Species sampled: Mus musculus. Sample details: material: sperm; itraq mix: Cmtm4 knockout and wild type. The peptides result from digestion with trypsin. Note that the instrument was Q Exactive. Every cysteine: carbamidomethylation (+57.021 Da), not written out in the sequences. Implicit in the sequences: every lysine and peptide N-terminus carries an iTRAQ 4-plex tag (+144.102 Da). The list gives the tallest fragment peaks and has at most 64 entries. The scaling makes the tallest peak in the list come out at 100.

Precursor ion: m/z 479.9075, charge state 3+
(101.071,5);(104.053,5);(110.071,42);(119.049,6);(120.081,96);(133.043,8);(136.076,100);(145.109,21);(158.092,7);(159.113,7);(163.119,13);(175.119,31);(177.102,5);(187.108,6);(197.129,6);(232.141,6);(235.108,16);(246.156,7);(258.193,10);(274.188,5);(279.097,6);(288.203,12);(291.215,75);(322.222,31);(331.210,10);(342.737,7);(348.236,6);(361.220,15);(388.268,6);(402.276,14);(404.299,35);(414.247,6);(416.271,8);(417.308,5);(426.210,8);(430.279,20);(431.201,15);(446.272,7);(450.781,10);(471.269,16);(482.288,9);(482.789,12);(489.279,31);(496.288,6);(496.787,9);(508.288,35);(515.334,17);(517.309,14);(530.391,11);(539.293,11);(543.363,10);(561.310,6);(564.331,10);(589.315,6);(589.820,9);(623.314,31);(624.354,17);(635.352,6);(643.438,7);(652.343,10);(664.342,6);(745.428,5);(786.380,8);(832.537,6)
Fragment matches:
175.119	y1
274.188	y2
361.220	y3
508.288	y4
623.314	y5
786.380	y6
258.193	b1
489.279	b4
652.343	b5
158.092	y1-NH3
414.247	b3-H2O
471.269	b4-H2O
120.081	immonium F
136.076	immonium Y
145.109	tag ion
Leading candidate: LSSGYYDFSVR
Confidence in the match: 99%
Other contenders: none close
Intensity explained: 42% | Bond coverage: 8 of 10 | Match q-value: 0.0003 | Protein's organism: Mus musculus | Neutral mass: 1436.701 Da